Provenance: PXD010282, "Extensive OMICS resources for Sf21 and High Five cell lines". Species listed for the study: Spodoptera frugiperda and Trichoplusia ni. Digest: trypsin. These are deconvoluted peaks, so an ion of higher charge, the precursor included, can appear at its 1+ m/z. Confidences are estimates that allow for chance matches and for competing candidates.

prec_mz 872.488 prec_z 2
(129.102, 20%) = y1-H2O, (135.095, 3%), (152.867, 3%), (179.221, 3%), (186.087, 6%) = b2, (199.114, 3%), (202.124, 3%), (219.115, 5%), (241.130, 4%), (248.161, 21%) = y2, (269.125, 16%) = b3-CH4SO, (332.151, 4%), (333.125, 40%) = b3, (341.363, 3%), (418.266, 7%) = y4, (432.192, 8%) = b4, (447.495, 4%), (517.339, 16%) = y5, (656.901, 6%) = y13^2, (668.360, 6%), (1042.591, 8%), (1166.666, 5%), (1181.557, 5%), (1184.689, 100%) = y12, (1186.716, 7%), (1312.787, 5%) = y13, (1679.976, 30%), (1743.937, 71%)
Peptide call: ANM[Oxidation]VKPGATIIDVGITK (0.90)
PTMs: oxidation on M3
Chemical formula: C76H134N20O24S
Intensity explained: 59%
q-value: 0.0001
Protein's organism: Trichoplusia ni
Measured neutral mass: 1742.961 Da